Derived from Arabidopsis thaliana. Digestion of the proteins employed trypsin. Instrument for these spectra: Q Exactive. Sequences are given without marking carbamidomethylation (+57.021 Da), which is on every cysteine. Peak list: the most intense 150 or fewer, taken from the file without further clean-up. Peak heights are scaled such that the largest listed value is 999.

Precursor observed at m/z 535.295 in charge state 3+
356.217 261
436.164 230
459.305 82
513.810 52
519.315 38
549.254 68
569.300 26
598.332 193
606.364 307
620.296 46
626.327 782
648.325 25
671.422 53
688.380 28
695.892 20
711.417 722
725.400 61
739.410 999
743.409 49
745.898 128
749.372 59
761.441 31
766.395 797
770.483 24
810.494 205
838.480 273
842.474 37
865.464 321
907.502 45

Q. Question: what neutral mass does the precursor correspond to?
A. By the relation M = (m/z − 1.00728) × 3, M is 1602.863 Da.

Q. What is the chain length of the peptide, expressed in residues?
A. Number of residues: 14.

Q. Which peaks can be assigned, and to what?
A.
  436.164 int(CFQ)
  549.254 int(CFQI)
  569.300 b5
  598.332 a6
  606.364 y5
  626.327 b6
  688.380 y12++
  711.417 a7
  739.410 b7
  745.898 y13++
  749.372 y6-NH3
  766.395 y6
  838.480 b8
  865.464 y7

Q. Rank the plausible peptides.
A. {"IDRPSGIVCFQIAK": 0.99}

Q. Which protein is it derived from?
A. 26S proteasome non-ATPase regulatory subunit 12 homolog A (RPN5A, Q9FIB6), residues 389 to 402; number of other genes with the same peptide: 1.

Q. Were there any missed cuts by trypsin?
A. It has none.